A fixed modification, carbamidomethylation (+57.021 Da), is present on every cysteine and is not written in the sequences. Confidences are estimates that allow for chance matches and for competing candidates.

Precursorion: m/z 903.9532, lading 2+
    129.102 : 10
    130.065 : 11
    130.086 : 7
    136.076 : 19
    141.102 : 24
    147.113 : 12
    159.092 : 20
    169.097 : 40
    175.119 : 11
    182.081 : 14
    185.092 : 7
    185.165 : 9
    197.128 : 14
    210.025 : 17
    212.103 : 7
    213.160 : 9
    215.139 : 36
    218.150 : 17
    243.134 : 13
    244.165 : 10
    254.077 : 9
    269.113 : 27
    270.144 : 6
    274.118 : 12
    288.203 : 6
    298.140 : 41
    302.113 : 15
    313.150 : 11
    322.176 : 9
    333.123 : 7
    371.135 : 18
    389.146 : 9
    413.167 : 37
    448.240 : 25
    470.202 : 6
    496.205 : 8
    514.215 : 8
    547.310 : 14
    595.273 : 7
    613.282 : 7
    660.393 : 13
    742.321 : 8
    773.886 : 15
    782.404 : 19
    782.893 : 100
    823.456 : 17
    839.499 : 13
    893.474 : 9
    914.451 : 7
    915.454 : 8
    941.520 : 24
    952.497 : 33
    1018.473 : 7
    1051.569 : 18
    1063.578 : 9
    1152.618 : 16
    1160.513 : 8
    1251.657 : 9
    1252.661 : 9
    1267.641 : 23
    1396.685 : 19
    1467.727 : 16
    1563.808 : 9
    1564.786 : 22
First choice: ELPAEDTVEYLVTEAK (0.99)
Modifications: none
Formula: C80H127N17O30
Calculated mass: 1805.8935 Da
Intensity explained: 62%
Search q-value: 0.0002
Protein match: Glutathione synthetase (PLOB_00035305, A0ABN8S4V9)
Organism: Porites lobata
Precursor neutral mass: 1805.892 Da
Order not fixed by the main ion series: E1-L2, T13-E14
What each peak is:
147.11: y(1) +K
218.15: y(2) +A
448.24: y(4) +TE
547.31: y(5) +V
660.39: y(6) +L
823.46: y(7) +Y
952.50: y(8) +E
1051.57: y(9) +V
1152.62: y(10) +T
1267.64: y(11) +D
1396.69: y(12) +E
1467.73: y(13) +A
1564.79: y(14) +P
782.89: y(14) 2+
243.13: b(2) +EL
129.10: y(1)-H2O
130.09: y(1)-NH3
773.89: y(14)-H2O 2+
322.18: b(3)-H2O
215.14: a(2)
141.10: int PA-CO
169.10: int PA
185.17: int LV-CO
213.16: int LV
298.14: int PAE
413.17: int PAED
514.22: int PAEDT
613.28: int PAEDTV
136.08: Imm-Y

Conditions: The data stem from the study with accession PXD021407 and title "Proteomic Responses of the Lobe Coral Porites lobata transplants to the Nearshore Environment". In terms of species, the sample is from Porites lobata. Recorded for this sample: material: coral fragment; extract: host S9 post-mitochondrial protein fraction, tryptic digest. The protein sample was treated with trypsin for digestion. Which instrument and fragmentation? Q Exactive and HCD.